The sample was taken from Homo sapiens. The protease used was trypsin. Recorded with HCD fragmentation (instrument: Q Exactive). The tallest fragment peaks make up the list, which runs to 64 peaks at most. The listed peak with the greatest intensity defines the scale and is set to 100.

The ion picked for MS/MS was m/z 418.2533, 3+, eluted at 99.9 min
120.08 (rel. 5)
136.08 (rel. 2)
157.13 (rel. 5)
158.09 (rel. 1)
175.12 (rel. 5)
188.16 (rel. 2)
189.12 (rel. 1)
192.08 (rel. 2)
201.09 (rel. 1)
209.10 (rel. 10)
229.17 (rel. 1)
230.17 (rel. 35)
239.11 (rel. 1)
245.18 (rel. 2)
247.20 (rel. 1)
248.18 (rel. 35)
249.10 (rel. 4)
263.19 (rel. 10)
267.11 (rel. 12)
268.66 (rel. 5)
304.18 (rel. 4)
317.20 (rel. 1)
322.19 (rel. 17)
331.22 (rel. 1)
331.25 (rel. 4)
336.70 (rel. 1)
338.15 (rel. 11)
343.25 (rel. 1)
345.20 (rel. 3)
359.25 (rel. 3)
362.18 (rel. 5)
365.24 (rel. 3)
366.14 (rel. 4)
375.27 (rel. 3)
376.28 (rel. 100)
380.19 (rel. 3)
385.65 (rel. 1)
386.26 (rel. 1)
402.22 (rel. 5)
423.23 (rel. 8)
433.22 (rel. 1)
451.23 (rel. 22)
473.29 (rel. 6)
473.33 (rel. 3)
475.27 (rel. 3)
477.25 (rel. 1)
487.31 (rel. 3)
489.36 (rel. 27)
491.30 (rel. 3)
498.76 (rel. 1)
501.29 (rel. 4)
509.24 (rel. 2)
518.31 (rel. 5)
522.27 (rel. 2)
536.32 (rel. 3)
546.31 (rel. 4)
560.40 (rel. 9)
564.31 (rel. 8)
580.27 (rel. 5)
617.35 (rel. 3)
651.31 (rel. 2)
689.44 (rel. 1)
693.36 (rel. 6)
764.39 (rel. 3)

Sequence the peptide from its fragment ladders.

The precursor ion at m/z 418.2533 carries charge 3+, so its neutral mass is 1251.738 Da.

From the C-terminus, the y series, with water plus one proton (19.018) as its origin:
y1 376.28: +357.26 = K(+229.16)
y2 489.36: +113.08 = L/I
y3 560.40: +71.04 = A
y4 689.44: +129.04 = E
Last y ion to whole peptide (MH+): 563.31 = an open gap

The b series goes from the N-terminus, and its starting value is a proton (1.007):
b? 322.19: +321.18 = an open gap
b? 451.23: +129.04 = E
b? 564.31: +113.08 = L/I
b? 693.36: +129.05 = E
b? 764.39: +71.03 = A
Gap from the last b ion to MH+ - H2O: 470.34 = possibly K(+229.16) + L/I (order not shown)

What the steps support is {321.18}ELEALK[+229.1629]; they leave the rest open. Each L may be isoleucine.

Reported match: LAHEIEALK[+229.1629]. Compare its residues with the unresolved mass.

LAH weighs 321.180, for the gap of 321.18.
The whole peptide comes to 1251.739 Da, against 1251.738 measured.

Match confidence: firm, 99%
Peak annotations:
mz,ion
157.13,a2
201.09,int(EA)
209.10,int(AH)
230.17,cleaved tag
239.11,int(HE-CO)
245.18,y2^2+
249.10,int(HE-H2O)
267.11,int(HE)
304.18,b3-H2O
322.19,b3
338.15,int(AHE)
359.25,y1-NH3
362.18,int(HEI-H2O)
376.28,y1
380.19,int(HEI)
423.23,a4
433.22,b4-H2O
451.23,b4
489.36,y2
509.24,int(HEIE)
536.32,a5
546.31,b5-H2O
560.40,y3
564.31,b5
689.44,y4
693.36,b6
764.39,b7